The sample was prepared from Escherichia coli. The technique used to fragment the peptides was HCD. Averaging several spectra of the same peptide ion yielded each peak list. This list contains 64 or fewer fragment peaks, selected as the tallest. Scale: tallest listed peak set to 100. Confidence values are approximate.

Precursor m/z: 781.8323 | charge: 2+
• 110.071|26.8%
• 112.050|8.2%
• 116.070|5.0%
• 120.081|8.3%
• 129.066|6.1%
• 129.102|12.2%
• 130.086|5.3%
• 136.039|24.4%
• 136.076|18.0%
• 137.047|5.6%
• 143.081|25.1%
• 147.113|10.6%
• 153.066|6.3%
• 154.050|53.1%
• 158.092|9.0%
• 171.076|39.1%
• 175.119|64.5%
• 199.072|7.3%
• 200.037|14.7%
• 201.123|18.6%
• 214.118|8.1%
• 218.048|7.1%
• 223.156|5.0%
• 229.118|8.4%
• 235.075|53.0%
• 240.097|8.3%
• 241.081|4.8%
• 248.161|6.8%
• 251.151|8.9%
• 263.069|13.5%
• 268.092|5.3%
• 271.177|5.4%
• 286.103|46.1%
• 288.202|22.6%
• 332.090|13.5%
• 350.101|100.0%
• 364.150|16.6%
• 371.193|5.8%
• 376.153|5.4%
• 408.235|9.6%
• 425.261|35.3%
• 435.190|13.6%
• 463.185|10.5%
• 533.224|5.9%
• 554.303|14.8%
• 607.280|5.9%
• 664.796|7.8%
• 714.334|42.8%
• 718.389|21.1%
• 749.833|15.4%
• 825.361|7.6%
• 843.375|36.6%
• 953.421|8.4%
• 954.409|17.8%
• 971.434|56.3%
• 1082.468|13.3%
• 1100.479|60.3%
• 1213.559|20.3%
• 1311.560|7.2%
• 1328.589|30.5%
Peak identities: y1 175.119, y2 288.202, y3 425.261, y4 554.303, y5 714.334, y6 843.375, y7 971.434, y8 1100.479, y9 1213.559, y9 2+ 607.280, y10 1328.589, y10 2+ 664.796, b2 235.075, b3 350.101, b4 463.185, y1-NH3 158.092, y2-NH3 271.177, y3-NH3 408.235, y6-H2O 825.361, y7-H2O 953.421, y7-NH3 954.409, y8-H2O 1082.468, y10-NH3 1311.560, b2-CH4SO 171.076, b3-CH4SO 286.103, b3-H2O 332.090, a4 435.190, precursor-CH4SO 2+ 749.833, int DL-CO 201.123, int HL-CO 223.156, int DL 229.118, int HL 251.151, int M[+15.9949]D 263.069, int LEQ 371.193, int M[+15.9949]DL 376.153, imm. H 110.071
First choice: SM[+15.9949]DLEQEC[+57.0215]EHLR 99%
Mods: oxidation on M2 and carbamidomethylation on C8 | Molecular formula: C61H99N19O25S2 | Theoretical neutral mass: 1561.6501 Da | Explained intensity: 75% | Bond coverage: 10 of 11 | Order not fixed by the main ion series: S1-M2